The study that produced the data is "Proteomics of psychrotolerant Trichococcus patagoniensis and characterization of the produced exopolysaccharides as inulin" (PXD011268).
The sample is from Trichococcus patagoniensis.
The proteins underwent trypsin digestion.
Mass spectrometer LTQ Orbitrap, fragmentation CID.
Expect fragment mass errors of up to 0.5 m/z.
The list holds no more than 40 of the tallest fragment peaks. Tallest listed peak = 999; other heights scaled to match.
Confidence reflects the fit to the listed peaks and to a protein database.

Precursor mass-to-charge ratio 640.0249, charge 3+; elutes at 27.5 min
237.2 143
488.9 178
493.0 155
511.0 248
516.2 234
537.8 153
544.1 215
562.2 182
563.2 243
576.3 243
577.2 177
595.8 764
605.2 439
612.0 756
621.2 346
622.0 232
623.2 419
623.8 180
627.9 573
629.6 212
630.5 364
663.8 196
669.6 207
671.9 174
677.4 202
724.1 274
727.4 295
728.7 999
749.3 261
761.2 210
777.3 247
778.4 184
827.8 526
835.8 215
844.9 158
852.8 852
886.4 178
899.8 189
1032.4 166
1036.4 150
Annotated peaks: y5+ = 576.3, y6+ +T = 677.4, y14++ = 724.1, y16++ +EE = 852.8, b9++ = 493.0, b12++ +GVT = 621.2, b13++ +T = 671.9, b16++ +SIQ = 835.8, b17++ +T = 886.4
Proposed peptide: VNEEGLKITGVTTSIQTK
Confidence: secure
Mods: none
Chemical formula: C82H144N22O30
Calculated mass: 1917.0419 Da
Mass error: +5.7 ppm
Matched intensity: 22%
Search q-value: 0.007
Protein: Ribose-5-phosphate isomerase A (rpiA, A0A2T5IMT2)
Position in protein: 40-57
Protein's organism: Trichococcus patagoniensis
Measured neutral mass: 1917.053 Da